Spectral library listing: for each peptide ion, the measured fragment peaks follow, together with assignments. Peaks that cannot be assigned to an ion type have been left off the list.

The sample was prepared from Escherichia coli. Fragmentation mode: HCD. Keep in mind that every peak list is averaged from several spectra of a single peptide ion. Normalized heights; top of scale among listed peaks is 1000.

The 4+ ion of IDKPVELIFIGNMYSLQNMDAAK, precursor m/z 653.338
- 201.124;285 <a_2>
- 218.151;242 <y_2>
- 229.118;168 <b_2>
- 285.156;273 <internal IGN>
- 289.187;242 <y_3>
- 303.112;177 <internal GNM>
- 326.171;298 <internal PVE>
- 404.214;276 <y_4>
- 439.255;338 <internal PVEL>
- 440.251;181 <internal DKPV>
- 535.253;258 <y_5>
- 552.341;152 <internal PVELI>
- 553.334;239 <b_5>
- 649.299;732 <y_6>
- 682.373;609 <b_6>
- 760.331;419 <y_7-NH3>
- 777.348;516 <y_7>
- 795.464;1000 <b_7>
- 890.434;395 <y_8>
- 908.548;526 <b_8>
- 977.473;911 <y_9>
- 1055.612;415 <b_9>
- 1140.539;422 <y_10>
P(correct): 0.99

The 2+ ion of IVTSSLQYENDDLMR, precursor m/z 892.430
- 171.076;53 <internal TS-H2O>
- 175.119;158 <y_1>
- 185.165;558 <a_2>
- 189.087;39 <internal TS>
- 213.160;492 <b_2>
- 242.150;55 <internal LQ>
- 258.109;143 <internal TSS-H2O>
- 276.119;51 <internal TSS>
- 296.196;78 <b_3-H2O>
- 306.159;84 <y_2>
- 314.207;154 <b_3>
- 329.182;48 <internal SLQ>
- 383.230;87 <b_4-H2O>
- 389.206;54 <internal TSSL>
- 419.244;151 <y_3>
- 460.274;36 <a_5>
- 470.262;164 <b_5-H2O>
- 488.271;90 <b_5>
- 534.273;141 <y_4>
- 583.348;78 <b_6-H2O>
- 601.360;42 <b_6>
- 649.298;90 <y_5>
- 729.417;54 <b_7>
- 763.341;275 <y_6>
- 786.359;37 <y_13^2>
- 874.380;53 <y_7-H2O>
- 875.371;51 <y_7-H2O isotope>
- 883.427;87 <p-H2O^2>
- 1055.446;1000 <y_8>
- 1165.488;120 <y_9-H2O>
- 1166.482;256 <y_9-NH3>
- 1183.505;719 <y_9>
- 1296.588;376 <y_10>
- 1383.622;308 <y_11>
- 1470.654;323 <y_12>
- 1553.703;37 <y_13-H2O>
- 1554.684;64 <y_13-NH3>
- 1571.702;492 <y_13>
P(correct): 0.99